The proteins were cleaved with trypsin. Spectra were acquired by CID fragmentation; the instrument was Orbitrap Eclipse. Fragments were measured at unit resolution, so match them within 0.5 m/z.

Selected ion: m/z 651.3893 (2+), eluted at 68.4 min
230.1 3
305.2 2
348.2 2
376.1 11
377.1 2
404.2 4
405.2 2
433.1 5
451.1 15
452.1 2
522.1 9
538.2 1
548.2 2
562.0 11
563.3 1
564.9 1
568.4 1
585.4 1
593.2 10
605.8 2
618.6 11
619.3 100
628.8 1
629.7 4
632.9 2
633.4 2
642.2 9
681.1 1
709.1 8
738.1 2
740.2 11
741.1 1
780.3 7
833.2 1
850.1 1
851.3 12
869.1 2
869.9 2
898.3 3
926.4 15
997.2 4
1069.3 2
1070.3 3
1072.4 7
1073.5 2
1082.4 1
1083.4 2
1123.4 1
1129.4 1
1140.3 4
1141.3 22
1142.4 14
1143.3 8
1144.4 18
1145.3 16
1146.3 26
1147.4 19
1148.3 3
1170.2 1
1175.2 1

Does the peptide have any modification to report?
Yes. Present: a TMTpro tag on the N-terminus and a TMTpro tag on K7.

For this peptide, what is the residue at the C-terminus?
Lysine, written K.

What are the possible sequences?
(tmtpro)-AGEFAAK(tmtpro) (0.99)

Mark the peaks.
  451.1 y1 +K(tmtpro)
  522.1 y2 +A
  593.2 y3 +A
  740.2 y4 +F
  926.4 y6 +GE
  376.1 b1 +(tmtpro)-A
  562.0 b3 +GE
  709.1 b4 +F
  780.3 b5 +A
  851.3 b6 +A
  642.2 prec-H2O++
  377.1 b1 13C
  452.1 y1 13C
  741.1 y4 13C

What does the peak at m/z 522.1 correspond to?
At m/z 522.1: y2, corresponding to the last 2 residues (AK), charge 1+.